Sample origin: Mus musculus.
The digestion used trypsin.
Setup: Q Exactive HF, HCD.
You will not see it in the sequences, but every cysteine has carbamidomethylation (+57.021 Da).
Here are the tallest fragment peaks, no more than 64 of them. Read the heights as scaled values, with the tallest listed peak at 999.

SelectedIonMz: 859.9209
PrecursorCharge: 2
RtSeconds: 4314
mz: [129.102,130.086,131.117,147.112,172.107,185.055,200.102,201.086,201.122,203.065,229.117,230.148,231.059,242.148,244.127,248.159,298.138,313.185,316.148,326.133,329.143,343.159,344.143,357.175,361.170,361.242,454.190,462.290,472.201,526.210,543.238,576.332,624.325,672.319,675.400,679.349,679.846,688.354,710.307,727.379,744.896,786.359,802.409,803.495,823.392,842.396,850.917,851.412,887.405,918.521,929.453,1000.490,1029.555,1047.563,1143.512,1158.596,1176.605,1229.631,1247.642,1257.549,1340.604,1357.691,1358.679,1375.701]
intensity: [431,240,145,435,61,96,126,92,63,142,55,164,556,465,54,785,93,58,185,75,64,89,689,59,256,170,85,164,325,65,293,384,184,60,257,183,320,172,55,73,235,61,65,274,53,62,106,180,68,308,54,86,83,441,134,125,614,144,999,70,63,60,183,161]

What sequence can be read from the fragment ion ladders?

Charge 2+ and m/z 859.9209 put the neutral mass of the precursor at 1717.827 Da.

y ions: C-terminus first, starting mass water plus a proton (19.018):
y1 147.112: +128.094 = K
y2 248.159: +101.047 = T
y3 361.242: +113.083 = L/I
y4 462.290: +101.048 = T
y5 576.332: +114.042 = N
y6 675.400: +99.068 = V
y7 803.495: +128.095 = K
y8 918.521: +115.026 = D
y9 1047.563: +129.042 = E
y10 1176.605: +129.042 = E
y11 1247.642: +71.037 = A
y12 1375.701: +128.059 = Q
MH+ - last y ion: 343.13 = an unassigned stretch

b fragments, read from the N-terminus, starting with one proton (1.007):
b2 231.059: +230.052 = a gap consistent with D + D
b3 344.143: +113.084 = L/I
b4 472.201: +128.058 = Q
b5 543.238: +71.037 = A
b? 1143.512: +600.274 = an unassigned stretch
b? 1257.549: +114.037 = N

That gives [gap 230.052]LQAEEDKVNTLTK; these steps do not settle the rest. L is written for L/I.

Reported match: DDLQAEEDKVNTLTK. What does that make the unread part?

DD weighs 230.054, for the gap of 230.052.
The whole peptide comes to 1717.837 Da, against 1717.827 measured.

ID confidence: 99%
Marked peaks: y1 at 147.112, y2 at 248.159, y3 at 361.242, y4 at 462.290, y5 at 576.332, y6 at 675.400, y7 at 803.495, y8 at 918.521, y9 at 1047.563, y10 at 1176.605, y11 at 1247.642, y11²⁺ at 624.325, y12 at 1375.701, y12²⁺ at 688.354, y13²⁺ at 744.896, y14²⁺ at 802.409, b2 at 231.059, b3 at 344.143, b4 at 472.201, b5 at 543.238, b10 at 1143.512, b11 at 1257.549, y1-H2O at 129.102, y1-NH3 at 130.086, y2-H2O at 230.148, y9-H2O at 1029.555, y10-H2O at 1158.596, y11-H2O at 1229.631, y12-H2O at 1357.691, y12-NH3 at 1358.679, y12-H2O²⁺ at 679.349, y12-NH3²⁺ at 679.846, b3-H2O at 326.133, b4-H2O at 454.190, b5-NH3 at 526.210, a2 at 203.065, a3 at 316.148, p-H2O²⁺ at 850.917, p-NH3²⁺ at 851.412, int QA-CO at 172.107, int QA at 200.102, int AE at 201.086, int DL-CO at 201.122, int DL at 229.117, int LQ at 242.148, int DK at 244.127, int LQA at 313.185, int QAE at 329.143, int DLQ at 357.175